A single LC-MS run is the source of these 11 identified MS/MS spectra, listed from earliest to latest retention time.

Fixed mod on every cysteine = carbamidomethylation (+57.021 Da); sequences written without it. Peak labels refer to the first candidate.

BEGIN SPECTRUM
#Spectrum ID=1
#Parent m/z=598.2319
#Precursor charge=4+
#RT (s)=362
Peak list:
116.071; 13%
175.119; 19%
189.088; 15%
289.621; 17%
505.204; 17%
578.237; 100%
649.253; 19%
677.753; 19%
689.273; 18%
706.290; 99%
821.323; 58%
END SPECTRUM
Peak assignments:
175.119 → y1 +R
578.237 → y4 +NCE
289.621 → y4++
706.290 → y6 +GA
821.323 → y7 +D
189.088 → b2 +ST
505.204 → b10++
649.253 → b12++ +CQ
677.753 → b13++ +G
689.273 → y6-NH3
Putative peptide: STGHGGHCTNCQGNTDGANCER (90%)
Cleavages seen: 8 of 21; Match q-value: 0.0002; Measured neutral mass: 2388.898 Da

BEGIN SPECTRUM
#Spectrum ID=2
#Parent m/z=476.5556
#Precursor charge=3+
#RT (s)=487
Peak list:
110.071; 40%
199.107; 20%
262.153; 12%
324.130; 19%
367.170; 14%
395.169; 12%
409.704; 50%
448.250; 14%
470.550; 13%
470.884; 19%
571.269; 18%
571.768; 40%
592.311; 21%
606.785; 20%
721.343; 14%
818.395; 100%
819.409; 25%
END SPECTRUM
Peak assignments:
262.153 → y2 +SR
448.250 → y4 +SV
592.311 → y6 +GS
721.343 → y7 +E
818.395 → y8 +P
409.704 → y8++
571.269 → y11++ +GEH
606.785 → y12++ +A
470.550 → precursor-H2O+++
470.884 → precursor-NH3+++
324.130 → GEH internal
395.169 → AGEH internal
110.071 → imm H
Putative peptide: QSAGEHPEGSSVSR (99%)
Cleavages seen: 7 of 13; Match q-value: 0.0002; Measured neutral mass: 1426.645 Da

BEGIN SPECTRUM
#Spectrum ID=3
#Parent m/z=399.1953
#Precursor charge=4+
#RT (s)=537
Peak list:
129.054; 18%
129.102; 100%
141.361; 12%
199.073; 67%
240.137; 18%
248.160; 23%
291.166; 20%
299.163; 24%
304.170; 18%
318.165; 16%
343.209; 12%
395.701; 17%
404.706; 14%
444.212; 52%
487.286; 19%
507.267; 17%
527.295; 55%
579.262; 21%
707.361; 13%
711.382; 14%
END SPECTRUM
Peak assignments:
248.160 → y2 +TK
579.262 → y5 +DSE
707.361 → y6 +K
404.706 → y7++ +T
444.212 → b4
129.102 → y1-H2O
395.701 → y7-H2O++
240.137 → b2-H2O
Putative peptide: KEDALNDTKDSETK (90%)
Cleavages seen: 5 of 13; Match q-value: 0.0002; Protein's organism: Canis lupus; Measured neutral mass: 1592.752 Da

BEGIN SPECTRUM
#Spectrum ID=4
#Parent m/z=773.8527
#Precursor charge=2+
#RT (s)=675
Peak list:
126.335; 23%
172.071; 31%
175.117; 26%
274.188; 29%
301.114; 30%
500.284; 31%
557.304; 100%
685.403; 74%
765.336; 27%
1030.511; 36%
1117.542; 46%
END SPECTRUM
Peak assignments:
175.117 → y1 +R
274.188 → y2 +V
500.284 → y4 +PE
557.304 → y5 +G
685.403 → y6 +K
1030.511 → y9 +SEE
1117.542 → y10 +S
172.071 → b2 +GN
301.114 → b3 +E
765.336 → precursor-NH3++
Putative peptide: GNEESSEEKGPEVR (99%)
Cleavages seen: 9 of 13; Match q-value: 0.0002; Protein's organism: Canis lupus; Measured neutral mass: 1545.691 Da

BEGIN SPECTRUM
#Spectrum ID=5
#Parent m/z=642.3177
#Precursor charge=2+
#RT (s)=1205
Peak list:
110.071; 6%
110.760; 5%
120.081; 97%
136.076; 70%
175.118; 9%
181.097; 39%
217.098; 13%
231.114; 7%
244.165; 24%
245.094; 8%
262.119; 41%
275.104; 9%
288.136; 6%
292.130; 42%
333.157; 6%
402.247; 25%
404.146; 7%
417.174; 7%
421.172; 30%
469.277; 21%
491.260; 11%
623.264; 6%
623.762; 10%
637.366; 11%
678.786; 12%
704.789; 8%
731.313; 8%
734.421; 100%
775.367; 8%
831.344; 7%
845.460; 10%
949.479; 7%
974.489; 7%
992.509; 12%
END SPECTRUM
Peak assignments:
244.165 → y2 +PK
469.277 → y4 +PQ
637.366 → y6 +PA
734.421 → y7 +P
992.509 → y9 +EE
292.130 → b2 +YQ
421.172 → b3 +E
845.460 → y8-H2O
974.489 → y9-H2O
275.104 → b2-NH3
404.146 → b3-NH3
491.260 → PPAPQ internal
136.076 → imm Y
Putative peptide: YQEEPPAPQPK (99%)
Cleavages seen: 6 of 10; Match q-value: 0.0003; Measured neutral mass: 1282.621 Da

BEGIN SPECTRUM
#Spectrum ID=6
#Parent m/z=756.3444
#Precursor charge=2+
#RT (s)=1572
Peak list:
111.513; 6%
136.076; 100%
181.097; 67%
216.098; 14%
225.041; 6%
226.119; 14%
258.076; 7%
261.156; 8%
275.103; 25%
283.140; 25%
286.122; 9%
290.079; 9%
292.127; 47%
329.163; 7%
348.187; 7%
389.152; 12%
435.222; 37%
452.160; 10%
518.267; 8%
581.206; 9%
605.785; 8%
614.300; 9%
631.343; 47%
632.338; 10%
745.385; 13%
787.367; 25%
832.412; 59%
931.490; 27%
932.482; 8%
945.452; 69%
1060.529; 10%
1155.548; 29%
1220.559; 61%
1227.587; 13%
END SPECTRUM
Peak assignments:
261.156 → y2 +NK
348.187 → y3 +S
435.222 → y4 +S
631.343 → y6 +PV
745.385 → y7 +N
832.412 → y8 +S
931.490 → y9 +V
1060.529 → y10 +E
1220.559 → y11 +C
292.127 → b2 +YQ
452.160 → b3 +C
581.206 → b4 +E
275.103 → b2-NH3
290.079 → CE internal
389.152 → CEV internal
136.076 → imm Y
Putative peptide: YQCEVSNPVSSNK (99%)
Cleavages seen: 9 of 12; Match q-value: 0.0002; Protein's organism: Canis lupus; Measured neutral mass: 1510.674 Da

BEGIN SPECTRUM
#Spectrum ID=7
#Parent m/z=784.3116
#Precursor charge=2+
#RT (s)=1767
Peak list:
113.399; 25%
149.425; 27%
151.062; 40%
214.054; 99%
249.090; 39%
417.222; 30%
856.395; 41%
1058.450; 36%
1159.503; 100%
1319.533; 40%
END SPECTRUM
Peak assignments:
417.222 → y4
856.395 → y7 +FYE
1058.450 → y9 +SD
1159.503 → y10 +T
1319.533 → y11 +C
249.090 → b2 +TM[Oxidation]
Putative peptide: TM[Oxidation]CTSDFYEGQGR (90%)
Cleavages seen: 5 of 12; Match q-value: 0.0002; Measured neutral mass: 1566.609 Da

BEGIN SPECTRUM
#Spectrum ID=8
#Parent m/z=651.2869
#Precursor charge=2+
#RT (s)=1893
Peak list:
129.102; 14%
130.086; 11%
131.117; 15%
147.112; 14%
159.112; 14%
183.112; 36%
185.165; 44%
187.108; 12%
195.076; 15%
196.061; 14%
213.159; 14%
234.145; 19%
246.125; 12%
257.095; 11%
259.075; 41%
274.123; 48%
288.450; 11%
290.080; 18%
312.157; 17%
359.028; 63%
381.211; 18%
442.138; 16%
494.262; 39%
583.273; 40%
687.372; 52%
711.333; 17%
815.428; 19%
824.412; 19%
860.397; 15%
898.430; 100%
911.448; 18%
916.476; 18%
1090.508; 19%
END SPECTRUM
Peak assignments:
147.112 → y1 +K
234.145 → y2 +S
381.211 → y3 +F
583.273 → y5 +SD
711.333 → y6 +Q
824.412 → y7 +L
911.448 → y8 +S
129.102 → y1-H2O
130.086 → y1-NH3
259.075 → b2-H2O
Putative peptide: EM[Oxidation]NSLQSDFSK (99%)
Cleavages seen: 7 of 10; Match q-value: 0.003; Measured neutral mass: 1300.559 Da

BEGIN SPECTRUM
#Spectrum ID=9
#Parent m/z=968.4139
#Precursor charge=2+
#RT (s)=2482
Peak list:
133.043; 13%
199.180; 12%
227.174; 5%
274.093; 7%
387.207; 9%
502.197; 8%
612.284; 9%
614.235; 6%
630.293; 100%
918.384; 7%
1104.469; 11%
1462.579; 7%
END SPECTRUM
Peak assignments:
630.293 → y5
918.384 → y8 +SSN
1104.469 → y9 +W
1462.579 → y13
227.174 → b2 +LI
387.207 → b3 +C
612.284 → y5-H2O
199.180 → a2
133.043 → imm C(cam)
Putative peptide: LICSGDGEWSSNPPECK (90%)
Cleavages seen: 6 of 16; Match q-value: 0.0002; Measured neutral mass: 1934.813 Da

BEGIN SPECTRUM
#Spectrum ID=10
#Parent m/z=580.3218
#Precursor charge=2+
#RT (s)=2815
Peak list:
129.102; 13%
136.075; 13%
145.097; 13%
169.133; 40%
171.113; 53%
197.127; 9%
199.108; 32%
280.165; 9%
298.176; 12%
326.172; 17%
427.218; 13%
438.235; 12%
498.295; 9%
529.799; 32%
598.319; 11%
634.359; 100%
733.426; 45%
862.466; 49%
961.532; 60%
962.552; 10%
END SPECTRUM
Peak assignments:
438.235 → y4
634.359 → y6 +PV
733.426 → y7 +V
862.466 → y8 +E
961.532 → y9 +V
529.799 → y10++ +P
199.108 → b2 +TP
298.176 → b3 +V
427.218 → b4 +E
129.102 → y1-H2O
280.165 → b3-H2O
171.113 → a2
169.133 → PV-CO internal
197.127 → PV internal
326.172 → PVE internal
Putative peptide: TPVEVPVGSFK (99%)
Cleavages seen: 6 of 10; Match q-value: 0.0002; Protein's organism: Canis lupus; Measured neutral mass: 1158.629 Da

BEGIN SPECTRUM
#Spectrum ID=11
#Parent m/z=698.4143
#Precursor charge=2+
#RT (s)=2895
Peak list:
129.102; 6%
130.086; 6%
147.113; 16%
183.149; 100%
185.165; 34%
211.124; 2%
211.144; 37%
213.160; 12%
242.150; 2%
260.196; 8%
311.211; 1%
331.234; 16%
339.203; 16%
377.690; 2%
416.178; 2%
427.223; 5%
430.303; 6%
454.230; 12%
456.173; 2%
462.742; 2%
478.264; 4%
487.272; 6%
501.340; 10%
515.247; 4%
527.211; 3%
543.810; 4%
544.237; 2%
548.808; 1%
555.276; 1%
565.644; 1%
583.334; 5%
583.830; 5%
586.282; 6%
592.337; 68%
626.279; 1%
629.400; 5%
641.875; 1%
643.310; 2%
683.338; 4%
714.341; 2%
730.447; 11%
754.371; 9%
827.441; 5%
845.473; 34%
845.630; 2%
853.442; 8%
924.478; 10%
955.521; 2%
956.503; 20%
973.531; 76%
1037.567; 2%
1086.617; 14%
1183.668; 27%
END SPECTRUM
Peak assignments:
147.113 → y1 +K
260.196 → y2 +I
331.234 → y3 +A
430.303 → y4 +V
501.340 → y5 +A
629.400 → y6 +Q
730.447 → y7 +T
845.473 → y8 +D
973.531 → y9 +Q
487.272 → y9++
1086.617 → y10 +I
543.810 → y10++
1183.668 → y11 +P
592.337 → y11++
641.875 → y12++ +V
213.160 → b2 +LV
129.102 → y1-H2O
130.086 → y1-NH3
955.521 → y9-H2O
956.503 → y9-NH3
478.264 → y9-H2O++
583.334 → y11-H2O++
583.830 → y11-NH3++
185.165 → a2
183.149 → PI-CO internal
211.144 → PI internal
242.150 → IQ internal
339.203 → PIQ internal
416.178 → DTQA internal
454.230 → PIQD internal
555.276 → PIQDT internal
683.338 → PIQDTQ internal
Putative peptide: LVPIQDTQAVAIK (99%)
Cleavages seen: 12 of 12; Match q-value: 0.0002; Measured neutral mass: 1394.814 Da

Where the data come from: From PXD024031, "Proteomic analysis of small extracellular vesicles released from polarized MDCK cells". The sample comes from Canis lupus familiaris. The study asks whether polarized epithelial cells release distinct types of small extracellular vesicles from their apical and basolateral sides. Small extracellular vesicles were isolated from the conditioned media of polarized MDCK cells grown on culture inserts and analysed by shotgun proteomics. Experimental condition: strain: MDCK; material: small extracellular vesicles (100,000 g pellet) from conditioned medium; medium: culture medium without fetal bovine serum. Proteolytic enzyme: trypsin. Run on Q Exactive.